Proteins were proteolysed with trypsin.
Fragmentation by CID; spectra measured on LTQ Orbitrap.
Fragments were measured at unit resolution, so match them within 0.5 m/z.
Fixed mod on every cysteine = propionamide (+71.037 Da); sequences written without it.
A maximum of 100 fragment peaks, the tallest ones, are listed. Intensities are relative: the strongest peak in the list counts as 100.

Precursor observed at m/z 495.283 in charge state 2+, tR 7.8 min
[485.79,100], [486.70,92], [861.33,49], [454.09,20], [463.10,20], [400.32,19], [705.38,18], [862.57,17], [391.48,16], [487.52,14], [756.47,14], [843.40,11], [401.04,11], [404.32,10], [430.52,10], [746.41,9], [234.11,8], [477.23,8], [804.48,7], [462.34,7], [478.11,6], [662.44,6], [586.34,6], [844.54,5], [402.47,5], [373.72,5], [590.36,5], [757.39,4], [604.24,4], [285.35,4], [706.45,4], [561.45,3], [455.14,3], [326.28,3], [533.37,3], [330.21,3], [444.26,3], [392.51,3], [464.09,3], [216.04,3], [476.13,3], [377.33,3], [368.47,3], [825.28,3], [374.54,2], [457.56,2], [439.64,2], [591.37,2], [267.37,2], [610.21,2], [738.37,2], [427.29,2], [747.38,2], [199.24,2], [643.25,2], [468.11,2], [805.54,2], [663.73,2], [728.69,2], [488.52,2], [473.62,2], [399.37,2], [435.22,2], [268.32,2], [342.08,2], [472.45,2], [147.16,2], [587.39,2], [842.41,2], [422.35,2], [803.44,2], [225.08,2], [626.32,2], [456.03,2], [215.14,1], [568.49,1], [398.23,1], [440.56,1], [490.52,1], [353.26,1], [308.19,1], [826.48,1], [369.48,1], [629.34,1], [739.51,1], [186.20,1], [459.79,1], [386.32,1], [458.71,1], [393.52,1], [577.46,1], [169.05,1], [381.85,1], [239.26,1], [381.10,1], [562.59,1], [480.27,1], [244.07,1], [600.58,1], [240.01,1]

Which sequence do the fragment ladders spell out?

The uncharged mass of the precursor at m/z 495.283 (2+) is 988.551 Da.

y ions read from the C-terminal end; the starting point is water plus a proton (19.018):
y2 234.11: +215.09 = a gap (could be K/Q + S, or N + T, in either order)
y4 404.32: +170.21 = a gap (could be A + V, or G + L/I, in either order)
y5 533.37: +129.05 = E
y6 604.24: +70.87 = A
y7 705.38: +101.14 = T
y8 804.48: +99.10 = V
y9 861.33: +56.85 = G
Mass difference, last y ion to MH+: 128.23 = K/Q

b-ion ladder, read starting at the N-terminus, from a single proton (1.007):
b ion 756.47: +755.46 = a stretch of undetermined residues
b ion 843.40: +86.93 = S
Going from the last b ion to the whole peptide (MH+ minus water): 128.15 = K/Q

These singly charged ions give only part of the sequence: (K/Q)GVTAE(170.21 Da)S(K/Q).

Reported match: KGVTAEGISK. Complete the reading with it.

170.21 Da is GI, whose residues add up to 170.106.
The peptide's calculated mass is 988.555 Da.

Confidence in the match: very high
Assigned peaks: 485.79 is p-H2O++, 861.33 is y9, 705.38 is y7, 756.47 is b8, 843.40 is b9, 404.32 is y4, 234.11 is y2, 804.48 is y8, 757.39 is b8 isotope, 604.24 is y6, 706.45 is y7 isotope, 533.37 is y5, 330.21 is y3-NH3, 738.37 is b8-H2O, 805.54 is y8 isotope